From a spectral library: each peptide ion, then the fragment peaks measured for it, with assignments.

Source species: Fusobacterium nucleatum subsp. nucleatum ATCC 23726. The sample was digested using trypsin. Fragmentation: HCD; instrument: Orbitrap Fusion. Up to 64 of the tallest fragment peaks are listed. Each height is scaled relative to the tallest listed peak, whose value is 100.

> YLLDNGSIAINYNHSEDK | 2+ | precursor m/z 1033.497
```text
173.451   32
175.119   13
187.072   9
199.181   9 (LL-CO internal)
215.139   8
227.176   8 (LL internal)
229.118   8 (LD internal)
249.160   100 (a2)
262.140   14 (y2)
270.073   12
277.155   59 (b2)
339.094   6
342.203   7 (LLD internal)
356.121   8
356.219   7
399.115   33
412.162   8
452.178   12
469.168   7 (HSED internal)
469.204   8
470.190   9
478.215   21 (y4)
498.184   18
505.268   8 (b4)
597.260   8 (y5-H2O)
615.274   32 (y5)
641.344   8
673.400   19
685.359   9
685.863   10
712.292   8 (y6-NH3)
728.327   10
729.321   27 (y6)
744.374   10
745.358   7 (b7-H2O)
753.352   10
772.469   23
854.883   7
860.314   7
871.539   13
892.382   17 (y7)
925.404   7
945.485   6
989.402   12 (y8-NH3)
1006.425   43 (y8)
1044.439   7
1102.491   9 (y9-NH3)
1119.507   25 (y9)
1173.527   10 (y10-NH3)
1184.503   9
1190.546   43 (y10)
1303.628   15 (y11)
1322.748   13
1368.714   36
1374.713   10
1390.661   8 (y12)
1411.627   8
1412.636   9
1447.686   14 (y13)
1561.722   7 (y14)
1659.740   7 (y15-NH3)
1677.755   6
1710.758   6
1727.768   8
```
How sure: 99%

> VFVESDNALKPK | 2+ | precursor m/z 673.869
```text
120.081   50 (immonium F)
129.102   18 (y1-H2O)
141.102   4
147.113   8 (y1)
155.118   8
171.149   6
173.450   6
175.119   6
183.113   9
200.140   81
201.124   12 (VE-CO internal)
219.149   100 (a2)
226.155   10 (y2-H2O)
228.135   46
229.118   11 (VE internal)
242.187   9 (LK internal)
244.166   33 (y2)
247.144   78 (b2)
260.197   4
299.172   5 (NAL internal)
301.115   9 (DNA internal)
317.110   4 (SDN internal)
327.203   23 (y6-NH3++)
346.213   7 (b3)
354.251   4 (y3-H2O)
372.261   19 (y3)
374.241   5
376.187   4 (FVE internal)
388.147   17 (SDNA internal)
414.199   3 (DNAL internal)
428.142   4
431.262   18
456.210   8
473.236   4
484.205   5
485.346   5 (y4)
499.179   15
500.165   4
501.231   10
517.190   14
546.289   16
550.801   4 (y10++)
556.383   4 (y5)
565.781   4
585.252   5
599.233   3
612.264   5
613.250   5
616.258   5
617.327   12
622.322   22
630.274   8
670.426   7 (y6)
729.344   4
732.355   6
785.454   5 (y7)
819.386   8
872.485   25 (y8)
920.435   17
983.517   6 (y9-H2O)
1001.527   29 (y9)
1019.504   13
1100.595   22 (y10)
1118.570   9
```
How sure: 99%